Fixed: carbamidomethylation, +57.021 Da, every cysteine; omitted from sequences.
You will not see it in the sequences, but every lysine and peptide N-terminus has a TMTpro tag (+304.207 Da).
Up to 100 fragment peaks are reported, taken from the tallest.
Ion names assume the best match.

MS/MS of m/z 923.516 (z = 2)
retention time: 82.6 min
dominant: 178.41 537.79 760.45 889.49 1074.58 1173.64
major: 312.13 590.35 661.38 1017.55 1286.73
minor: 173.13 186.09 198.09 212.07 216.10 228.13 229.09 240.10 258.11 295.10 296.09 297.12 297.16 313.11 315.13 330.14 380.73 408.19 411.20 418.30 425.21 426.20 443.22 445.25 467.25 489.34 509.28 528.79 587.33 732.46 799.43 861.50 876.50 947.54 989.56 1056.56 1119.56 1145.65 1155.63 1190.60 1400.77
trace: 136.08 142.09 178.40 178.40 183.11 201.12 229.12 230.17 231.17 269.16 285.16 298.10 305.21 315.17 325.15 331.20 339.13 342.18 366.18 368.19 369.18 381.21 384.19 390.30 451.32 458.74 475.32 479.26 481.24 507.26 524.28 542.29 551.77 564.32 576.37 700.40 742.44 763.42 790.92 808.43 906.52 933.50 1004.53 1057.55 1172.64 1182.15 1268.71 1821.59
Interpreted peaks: int. TV-CO = 173.13; int. TV-H2O = 183.11; int. QG = 186.09; int. NT-H2O = 198.09; int. TV = 201.12; int. NT = 216.10; int. IN = 228.13; int. NN = 229.09; int. VE = 229.12; y2+ = 231.17; int. EQ-H2O = 240.10; int. EQ = 258.11; int. QGV = 285.16; int. EQG-H2O = 297.12; int. NTV-H2O = 297.16; tag ion = 305.21; int. NNT-H2O = 312.13; int. EQG = 315.13; int. NTV = 315.17; int. NNT = 330.14; int. INN = 342.18; a1+ = 390.30; b1+ = 418.30; int. INNT = 443.22; b2+ = 475.32; y5-H2O+ = 542.29; b3+ = 590.35; b4+ = 661.38; a5+ = 732.46; b5-H2O+ = 742.44; b5+ = 760.45; a6+ = 861.50; b6+ = 889.49; a7+ = 989.56; b7+ = 1017.55; b8-H2O+ = 1056.56; b8-NH3+ = 1057.55; b8+ = 1074.58; a9+ = 1145.65; b9-H2O+ = 1155.63; b9+ = 1173.64; b10-H2O+ = 1268.71; b10+ = 1286.73; b11+ = 1400.77
Leading candidate: LGDAVEQGVINNTVL (very strong, 99%)
Chemical formula: C74[13C]7H137N19[15N]2O27; Matched intensity: 63%; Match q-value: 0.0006; Organism: Homo sapiens; Termini: one end was not made by the enzyme; Order taken from the database: N12-T13, V14-L15

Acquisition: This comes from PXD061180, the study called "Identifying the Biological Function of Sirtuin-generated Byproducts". The specimen is from Homo sapiens. Conditions of this sample: strain: HCT116; material: cell lysate; extract: soluble fraction after 48-58 °C heat gradient; multiplexed treatments: water control, O-acetyl-ADP-ribose, ADP-ribose, nicotinamide, NAD, AMP (1 mM each). Enzyme used for proteolysis: trypsin. MS/MS on Orbitrap Fusion Lumos, fragmentation by HCD.